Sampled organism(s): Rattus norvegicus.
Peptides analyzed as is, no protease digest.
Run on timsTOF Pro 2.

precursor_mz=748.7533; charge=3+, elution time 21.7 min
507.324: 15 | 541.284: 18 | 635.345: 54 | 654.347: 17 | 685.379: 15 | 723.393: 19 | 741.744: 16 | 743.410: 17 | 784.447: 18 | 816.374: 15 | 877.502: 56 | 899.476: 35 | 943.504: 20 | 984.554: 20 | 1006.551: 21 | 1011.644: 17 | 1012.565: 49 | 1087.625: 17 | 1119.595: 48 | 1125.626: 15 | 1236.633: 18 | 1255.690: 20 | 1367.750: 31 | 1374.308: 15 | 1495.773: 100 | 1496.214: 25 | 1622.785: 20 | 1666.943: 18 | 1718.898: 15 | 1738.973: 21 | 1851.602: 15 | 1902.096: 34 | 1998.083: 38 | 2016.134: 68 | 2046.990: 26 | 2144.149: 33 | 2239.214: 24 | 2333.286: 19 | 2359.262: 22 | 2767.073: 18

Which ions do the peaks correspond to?
2016.134	y17
877.502	y7
1012.565	b9
1119.595	y9
1998.083	y17-H2O
899.476	b8
1367.750	b12
1738.973	b15
943.504	b16(2+)
784.447	b7
685.379	b6
1125.626	b10

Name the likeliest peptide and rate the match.
1) VELQSKVDLLNQEIEFLKV: 99%